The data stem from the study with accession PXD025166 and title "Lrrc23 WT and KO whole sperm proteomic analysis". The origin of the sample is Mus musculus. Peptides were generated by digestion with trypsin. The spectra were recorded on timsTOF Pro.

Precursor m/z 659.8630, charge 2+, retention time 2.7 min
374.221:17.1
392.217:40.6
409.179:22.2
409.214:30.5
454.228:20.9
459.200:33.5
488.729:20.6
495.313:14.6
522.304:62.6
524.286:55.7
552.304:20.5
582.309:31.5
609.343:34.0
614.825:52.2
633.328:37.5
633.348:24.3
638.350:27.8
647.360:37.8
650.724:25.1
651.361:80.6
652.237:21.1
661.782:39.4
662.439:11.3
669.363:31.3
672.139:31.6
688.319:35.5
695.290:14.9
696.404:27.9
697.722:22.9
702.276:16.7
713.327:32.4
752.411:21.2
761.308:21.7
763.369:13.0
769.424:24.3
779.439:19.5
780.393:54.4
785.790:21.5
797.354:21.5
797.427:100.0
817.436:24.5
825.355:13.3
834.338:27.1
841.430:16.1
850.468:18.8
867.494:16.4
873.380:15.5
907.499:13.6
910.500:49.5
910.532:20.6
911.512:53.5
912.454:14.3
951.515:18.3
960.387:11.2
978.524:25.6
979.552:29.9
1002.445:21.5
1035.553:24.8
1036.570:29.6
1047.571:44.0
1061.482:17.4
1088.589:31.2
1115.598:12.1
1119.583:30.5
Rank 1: TVAHIQTVQH[Carbamidomethyl]K - 55%; alternatively TVAHIQTVQHK[Carbamidomethyl] - 10%; alternatively other - 35%
These differ only in where the modification sits.
Labelled peaks for the first candidate: 409.21 -> b4 | 522.30 -> b5 | 524.29 -> y8 2+ | 609.34 -> y10 2+ | 633.33 -> b6-NH3 | 651.36 -> precursor-NH3 2+ | 669.36 -> y5 | 780.39 -> y6-NH3 | 797.43 -> y6 | 850.47 -> b8 | 910.50 -> y7 | 978.52 -> b9 | 1047.57 -> y8